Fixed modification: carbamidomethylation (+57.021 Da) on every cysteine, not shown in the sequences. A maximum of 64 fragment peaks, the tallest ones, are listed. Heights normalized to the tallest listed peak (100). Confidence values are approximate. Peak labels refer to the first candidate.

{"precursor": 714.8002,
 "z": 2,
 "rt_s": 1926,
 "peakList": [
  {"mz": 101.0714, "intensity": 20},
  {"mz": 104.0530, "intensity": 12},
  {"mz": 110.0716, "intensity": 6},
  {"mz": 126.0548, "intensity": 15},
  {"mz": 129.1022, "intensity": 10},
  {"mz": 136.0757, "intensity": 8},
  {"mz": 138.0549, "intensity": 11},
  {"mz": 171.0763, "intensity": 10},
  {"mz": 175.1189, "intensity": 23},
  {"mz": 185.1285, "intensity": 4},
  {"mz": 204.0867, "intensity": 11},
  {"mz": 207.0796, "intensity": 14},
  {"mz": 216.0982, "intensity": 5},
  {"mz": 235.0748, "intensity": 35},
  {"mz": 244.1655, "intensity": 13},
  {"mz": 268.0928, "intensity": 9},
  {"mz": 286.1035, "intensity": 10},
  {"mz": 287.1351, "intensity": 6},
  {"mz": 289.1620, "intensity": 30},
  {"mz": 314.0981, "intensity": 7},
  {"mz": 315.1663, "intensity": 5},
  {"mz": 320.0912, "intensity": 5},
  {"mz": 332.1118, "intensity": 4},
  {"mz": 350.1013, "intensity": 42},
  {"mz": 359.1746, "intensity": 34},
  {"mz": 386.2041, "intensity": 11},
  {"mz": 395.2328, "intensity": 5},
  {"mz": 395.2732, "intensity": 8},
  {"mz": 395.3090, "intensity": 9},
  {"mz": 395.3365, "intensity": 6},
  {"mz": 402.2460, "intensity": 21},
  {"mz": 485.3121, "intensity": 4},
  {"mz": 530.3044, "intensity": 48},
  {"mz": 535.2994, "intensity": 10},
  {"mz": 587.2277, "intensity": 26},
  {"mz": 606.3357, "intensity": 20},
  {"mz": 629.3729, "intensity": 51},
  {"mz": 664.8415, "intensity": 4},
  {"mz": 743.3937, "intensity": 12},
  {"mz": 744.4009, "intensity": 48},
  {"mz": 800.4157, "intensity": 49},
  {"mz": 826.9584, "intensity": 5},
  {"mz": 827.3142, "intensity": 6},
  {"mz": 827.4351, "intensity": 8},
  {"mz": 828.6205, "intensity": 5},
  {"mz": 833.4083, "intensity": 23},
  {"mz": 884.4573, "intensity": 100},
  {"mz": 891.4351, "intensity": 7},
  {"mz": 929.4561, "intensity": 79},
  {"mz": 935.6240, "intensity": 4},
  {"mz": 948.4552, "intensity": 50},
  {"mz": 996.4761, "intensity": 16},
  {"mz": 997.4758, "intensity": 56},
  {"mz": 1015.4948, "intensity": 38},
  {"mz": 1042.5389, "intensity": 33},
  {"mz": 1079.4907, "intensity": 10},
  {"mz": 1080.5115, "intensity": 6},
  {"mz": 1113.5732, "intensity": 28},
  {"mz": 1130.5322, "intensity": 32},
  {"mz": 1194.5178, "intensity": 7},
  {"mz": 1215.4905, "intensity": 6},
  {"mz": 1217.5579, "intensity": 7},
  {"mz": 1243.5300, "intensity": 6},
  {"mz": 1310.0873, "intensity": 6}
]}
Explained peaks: 175.1189 [y1]; 289.1620 [y2]; 402.2460 [y3]; 530.3044 [y4]; 629.3729 [y5]; 744.4009 [y6]; 891.4351 [y7]; 948.4552 [y8]; 1079.4907 [y9]; 1194.5178 [y10]; 235.0748 [b2]; 350.1013 [b3]; 827.4351 [y7-CH4SO]; 884.4573 [y8-CH4SO]; 1015.4948 [y9-CH4SO]; 1130.5322 [y10-CH4SO]; 1217.5579 [y11-CH4SO]; 171.0763 [b2-CH4SO]; 286.1035 [b3-CH4SO]; 207.0796 [a2]; 320.0912 [int(GM[Oxidation]D)]; 101.0714 [Imm-Q]; 104.0530 [Imm-M]
Leading candidate: M[Oxidation]SDMGM[Oxidation]DVQINR, secure, 99%
Modified residues: oxidation on M1 and oxidation on M6
Formula: C54H93N17O22S3
Monoisotopic mass: 1427.5843 Da
Precursor error: +1.1 ppm
Cleavages seen: 10 of 11
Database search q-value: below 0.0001
Precursor neutral mass: 1427.586 Da
Order taken from the database: M1-S2
Another precursor seems to contribute: VSQAIEGHAAAFAR (2+), giving 315.1663 [b3]; 386.2041 [b4]; 535.2994 [y5]; 606.3357 [y6]; 743.3937 [y7]; 800.4157 [y8]; 929.4561 [y9]; 1042.5389 [y10]; 1113.5732 [y11]

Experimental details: Biological source: Schistosoma mansoni. The protease used was trypsin.